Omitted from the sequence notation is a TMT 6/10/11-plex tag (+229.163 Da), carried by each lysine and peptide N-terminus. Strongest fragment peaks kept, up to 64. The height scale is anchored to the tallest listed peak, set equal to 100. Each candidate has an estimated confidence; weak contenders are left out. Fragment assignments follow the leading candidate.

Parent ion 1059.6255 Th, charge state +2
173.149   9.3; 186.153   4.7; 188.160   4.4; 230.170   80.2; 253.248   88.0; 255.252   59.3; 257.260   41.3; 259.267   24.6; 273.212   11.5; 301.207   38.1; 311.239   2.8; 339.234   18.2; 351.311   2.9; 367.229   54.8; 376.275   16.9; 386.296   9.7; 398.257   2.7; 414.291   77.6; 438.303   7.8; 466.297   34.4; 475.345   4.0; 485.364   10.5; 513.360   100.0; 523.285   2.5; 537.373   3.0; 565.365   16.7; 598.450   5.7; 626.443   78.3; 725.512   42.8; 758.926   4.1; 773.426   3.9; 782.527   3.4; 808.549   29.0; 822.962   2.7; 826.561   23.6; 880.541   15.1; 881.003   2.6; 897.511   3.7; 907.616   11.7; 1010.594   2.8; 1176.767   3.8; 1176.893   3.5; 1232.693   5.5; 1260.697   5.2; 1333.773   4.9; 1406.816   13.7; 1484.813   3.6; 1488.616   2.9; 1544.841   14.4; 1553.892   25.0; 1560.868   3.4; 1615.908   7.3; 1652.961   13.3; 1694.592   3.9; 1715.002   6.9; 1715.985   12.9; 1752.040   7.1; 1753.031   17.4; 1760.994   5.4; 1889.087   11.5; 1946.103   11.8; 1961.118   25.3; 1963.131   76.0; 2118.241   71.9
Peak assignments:
| m/z | ion |
|---|---|
| 230.170 | tag ion |
| 339.234 | a1 |
| 367.229 | b1 |
| 376.275 | y1 |
| 438.303 | a2 |
| 466.297 | b2 |
| 475.345 | y2 |
| 537.373 | a3 |
| 565.365 | b3 |
| 897.511 | b6 |
| 1232.693 | a9 |
| 1260.697 | b9 |
| 1406.816 | y11 |
| 1544.841 | b12 |
| 1553.892 | y12 |
| 1652.961 | y13 |
| 1752.040 | y14 |
| 2118.241 | precursor |
Proposed peptides:
1. HVVFGQVIEGLNVVK with a sodium ion in place of a proton (+21.982 Da) (unlocalised) 90%
Precursor neutral mass: 2117.236 Da

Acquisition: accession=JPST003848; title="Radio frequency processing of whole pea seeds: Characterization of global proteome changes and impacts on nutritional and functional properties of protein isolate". The sample originates from Lathyrus oleraceus subsp. oleraceus. Digestion: trypsin. Acquisition was done on Q Exactive.